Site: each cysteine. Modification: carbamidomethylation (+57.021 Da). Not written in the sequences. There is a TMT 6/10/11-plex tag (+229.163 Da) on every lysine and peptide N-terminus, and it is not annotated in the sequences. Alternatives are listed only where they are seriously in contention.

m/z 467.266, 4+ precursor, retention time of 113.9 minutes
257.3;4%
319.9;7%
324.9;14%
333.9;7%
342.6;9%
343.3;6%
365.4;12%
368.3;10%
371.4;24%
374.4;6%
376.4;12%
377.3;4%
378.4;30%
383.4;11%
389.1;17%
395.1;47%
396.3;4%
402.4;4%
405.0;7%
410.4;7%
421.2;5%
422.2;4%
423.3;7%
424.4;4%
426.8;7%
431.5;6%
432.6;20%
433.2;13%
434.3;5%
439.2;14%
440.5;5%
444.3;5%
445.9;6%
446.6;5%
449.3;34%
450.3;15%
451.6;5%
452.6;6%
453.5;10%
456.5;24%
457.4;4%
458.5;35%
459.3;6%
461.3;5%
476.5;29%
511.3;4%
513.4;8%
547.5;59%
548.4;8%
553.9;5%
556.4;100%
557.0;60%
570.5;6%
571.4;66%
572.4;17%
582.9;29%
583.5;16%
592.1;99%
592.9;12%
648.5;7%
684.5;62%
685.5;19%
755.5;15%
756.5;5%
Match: ILDIACWVH[Oxidation]HK 55%; ILDIACW[Oxidation]VHHK 25%
Neutral mass: 1865.035 Da
Fragment ions for the first candidate: [(343.3, "b1"), (371.4, "y6³⁺"), (376.4, "y1"), (378.4, "b5²⁺"), (383.4, "y4²⁺"), (395.1, "y7³⁺"), (449.3, "b6-H2O²⁺"), (456.5, "b2"), (457.4, "b2 13C"), (458.5, "b6²⁺"), (476.5, "y5²⁺"), (513.4, "y2"), (556.4, "y6²⁺"), (571.4, "b3"), (572.4, "b3 13C"), (592.1, "y7²⁺"), (684.5, "b4"), (685.5, "b4 13C"), (755.5, "b5"), (756.5, "b5 13C")]

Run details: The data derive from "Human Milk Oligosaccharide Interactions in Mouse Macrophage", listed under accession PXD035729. Sample from Mus musculus. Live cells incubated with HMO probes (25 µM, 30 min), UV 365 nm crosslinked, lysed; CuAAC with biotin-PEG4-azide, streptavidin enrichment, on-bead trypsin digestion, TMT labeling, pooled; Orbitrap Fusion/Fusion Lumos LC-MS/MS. Conditions of this sample: strain: RAW 264.7; material: macrophage cells; extract: streptavidin enrichment of probe-crosslinked proteins. The proteins underwent trypsin digestion. Frag. method: CID. Fragment m/z values are accurate only to about 0.5.